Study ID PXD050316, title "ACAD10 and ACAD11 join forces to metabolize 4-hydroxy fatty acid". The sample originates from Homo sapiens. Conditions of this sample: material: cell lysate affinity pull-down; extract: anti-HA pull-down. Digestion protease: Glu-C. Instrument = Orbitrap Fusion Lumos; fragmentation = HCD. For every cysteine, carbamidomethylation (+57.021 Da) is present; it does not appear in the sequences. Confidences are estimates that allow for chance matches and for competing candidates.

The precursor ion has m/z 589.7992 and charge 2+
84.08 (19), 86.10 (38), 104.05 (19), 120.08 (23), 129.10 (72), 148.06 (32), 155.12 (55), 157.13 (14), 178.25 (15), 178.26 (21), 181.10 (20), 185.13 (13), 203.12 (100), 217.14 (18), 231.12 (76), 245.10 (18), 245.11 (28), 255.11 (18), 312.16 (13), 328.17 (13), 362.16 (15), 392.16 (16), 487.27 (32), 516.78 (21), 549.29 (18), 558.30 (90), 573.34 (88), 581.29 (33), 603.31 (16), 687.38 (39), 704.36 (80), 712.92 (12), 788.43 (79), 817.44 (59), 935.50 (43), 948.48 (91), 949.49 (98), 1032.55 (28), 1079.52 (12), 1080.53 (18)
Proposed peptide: VMMLTERVAE [99%]
Formula: C49H87N13O16S2
Monoisotopic mass: 1177.5835 Da
Error: +0.3 ppm
Bond coverage: 6 of 9
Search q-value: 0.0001
Protein match: Probable ATP-dependent RNA helicase DDX47 (DDX47, Q9H0S4)
Location: 396-405
Organism: Homo sapiens
Measured neutral mass: 1177.584 Da
Assignments: 203.12 -> a2 | 949.49 -> y8 13C | 948.48 -> y8 | 704.36 -> y6 | 231.12 -> b2 | 817.44 -> y7 | 86.10 -> immonium L/I | 581.29 -> precursor-17^2 | 148.06 -> y1 | 104.05 -> immonium M | 603.31 -> y5 | 362.16 -> b3 | 1079.52 -> y9